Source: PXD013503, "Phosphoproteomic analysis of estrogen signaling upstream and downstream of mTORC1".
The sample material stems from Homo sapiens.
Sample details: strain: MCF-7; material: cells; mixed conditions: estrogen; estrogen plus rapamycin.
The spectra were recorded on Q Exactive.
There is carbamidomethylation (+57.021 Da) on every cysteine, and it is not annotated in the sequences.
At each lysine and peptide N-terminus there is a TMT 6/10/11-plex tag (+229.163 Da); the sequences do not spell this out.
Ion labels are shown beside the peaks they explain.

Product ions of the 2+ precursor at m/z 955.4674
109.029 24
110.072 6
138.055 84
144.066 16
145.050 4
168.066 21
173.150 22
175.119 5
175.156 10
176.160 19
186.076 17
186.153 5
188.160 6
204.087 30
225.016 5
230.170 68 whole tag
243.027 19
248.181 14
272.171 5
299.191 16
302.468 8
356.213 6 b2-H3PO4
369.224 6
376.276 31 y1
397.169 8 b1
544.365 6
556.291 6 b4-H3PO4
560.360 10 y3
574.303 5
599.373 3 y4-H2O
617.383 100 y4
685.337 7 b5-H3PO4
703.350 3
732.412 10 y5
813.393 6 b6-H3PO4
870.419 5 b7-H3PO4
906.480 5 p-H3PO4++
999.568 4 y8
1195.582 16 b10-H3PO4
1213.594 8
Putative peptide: S[+79.9663]GAEEQGPIDGPSK
Posterior probability: 99%
Runners-up: none in contention
Modifications: phosphorylation on S1; Elemental formula: C72[13C]8H131N18[15N]2O31P; Calculated mass: 1908.9236 Da; Mass error: -1.7 ppm; Share of listed intensity explained: 44%; Backbone bonds with an ion: 6 of 13; Protein match: Trans-Golgi network integral membrane protein 2 (TGOLN2, O43493); Position in protein: 224-237; Neutral mass: 1908.920 Da; Order taken from the database: G2-Q6, G7-I9, P12-S13